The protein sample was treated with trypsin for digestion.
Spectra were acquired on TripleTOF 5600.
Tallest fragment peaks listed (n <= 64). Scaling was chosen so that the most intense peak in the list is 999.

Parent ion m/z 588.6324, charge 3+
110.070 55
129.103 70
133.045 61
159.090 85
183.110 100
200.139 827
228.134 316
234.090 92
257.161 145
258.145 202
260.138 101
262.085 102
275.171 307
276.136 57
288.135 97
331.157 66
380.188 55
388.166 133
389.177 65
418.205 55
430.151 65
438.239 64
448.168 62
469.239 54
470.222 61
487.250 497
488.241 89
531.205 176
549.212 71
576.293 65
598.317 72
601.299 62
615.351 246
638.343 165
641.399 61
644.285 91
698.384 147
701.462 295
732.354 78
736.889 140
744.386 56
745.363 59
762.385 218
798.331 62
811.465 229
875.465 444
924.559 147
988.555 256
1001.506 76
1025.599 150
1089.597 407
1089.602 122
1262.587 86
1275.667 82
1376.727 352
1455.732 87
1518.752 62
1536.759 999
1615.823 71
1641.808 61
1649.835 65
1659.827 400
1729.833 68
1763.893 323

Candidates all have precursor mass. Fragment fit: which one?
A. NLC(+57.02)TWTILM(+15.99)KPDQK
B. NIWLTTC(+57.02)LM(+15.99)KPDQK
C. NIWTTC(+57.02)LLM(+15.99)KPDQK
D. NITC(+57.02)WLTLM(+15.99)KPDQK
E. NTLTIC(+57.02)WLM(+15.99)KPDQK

Result: A, NLC(+57.02)TWTILM(+15.99)KPDQK. Matching the b and y ions to the spectrum gives 16 for A, 10 for B, 11 for C, 13 for D and 8 for E.

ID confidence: 0.99
Peak annotations: 275.171 y2 | 487.250 y4 | 615.351 y5 | 762.385 y6 | 875.465 y7 | 438.239 y7^2+ | 988.555 y8 | 1089.597 y9 | 1275.667 y10 | 638.343 y10^2+ | 1376.727 y11 | 1536.759 y12 | 1649.835 y13 | 228.134 b2 | 388.166 b3 | 745.363 b12^2+ | 129.103 y1-H2O | 257.161 y2-H2O | 258.145 y2-NH3 | 469.239 y4-H2O | 470.222 y4-NH3 | 598.317 y5-NH3 | 698.384 y6-CH4SO | 811.465 y7-CH4SO | 924.559 y8-CH4SO | 1025.599 y9-CH4SO | 1518.752 y12-H2O | 200.139 a2 | 1763.893 prec | 234.090 int(C(+57.02)T-CO) | 260.138 int(TW-CO) | 262.085 int(C(+57.02)T) | 276.136 int(M(+15.99)K) | 288.135 int(TW) | 448.168 int(C(+57.02)TW) | 549.212 int(C(+57.02)TWT) | 133.045 imm(C(cam)) | 159.090 imm(W)